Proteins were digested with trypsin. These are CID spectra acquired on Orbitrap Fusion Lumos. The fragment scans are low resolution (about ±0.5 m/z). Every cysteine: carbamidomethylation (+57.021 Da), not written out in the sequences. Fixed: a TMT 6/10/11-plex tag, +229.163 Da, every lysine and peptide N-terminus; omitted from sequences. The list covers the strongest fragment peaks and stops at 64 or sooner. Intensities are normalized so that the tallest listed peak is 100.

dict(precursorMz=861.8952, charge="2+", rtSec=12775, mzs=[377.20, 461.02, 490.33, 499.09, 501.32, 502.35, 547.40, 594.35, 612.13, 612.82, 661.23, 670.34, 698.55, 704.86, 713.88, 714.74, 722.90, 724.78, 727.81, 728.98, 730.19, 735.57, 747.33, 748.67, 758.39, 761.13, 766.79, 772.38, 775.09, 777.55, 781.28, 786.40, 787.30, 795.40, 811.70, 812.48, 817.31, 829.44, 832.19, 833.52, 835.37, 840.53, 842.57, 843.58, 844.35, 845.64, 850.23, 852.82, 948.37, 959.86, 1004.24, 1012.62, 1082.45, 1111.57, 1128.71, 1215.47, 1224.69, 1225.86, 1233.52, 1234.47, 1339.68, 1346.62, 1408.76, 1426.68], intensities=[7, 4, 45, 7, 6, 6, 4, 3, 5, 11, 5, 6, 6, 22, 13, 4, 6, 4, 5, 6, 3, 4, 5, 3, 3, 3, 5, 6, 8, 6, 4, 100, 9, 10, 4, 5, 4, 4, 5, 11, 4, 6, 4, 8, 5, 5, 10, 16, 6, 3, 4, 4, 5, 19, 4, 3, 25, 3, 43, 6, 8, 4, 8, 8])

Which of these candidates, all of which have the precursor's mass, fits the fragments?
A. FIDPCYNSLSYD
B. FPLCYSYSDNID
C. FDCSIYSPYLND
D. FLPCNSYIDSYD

D, which is FLPCNSYIDSYD.

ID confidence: very high, 99%
Peaks accounted for:
499.09 → y4
612.13 → y5
1233.52 → y10
1346.62 → y11
377.20 → b1
490.33 → b2
747.33 → b4
948.37 → b6
1111.57 → b7
1224.69 → b8
1339.68 → b9
1426.68 → b10
594.35 → y5-H2O
1215.47 → y10-H2O
843.58 → b5-H2O
1408.76 → b10-H2O
833.52 → a5
852.82 → precursor-H2O++
1225.86 → b8 13C
1234.47 → y10 13C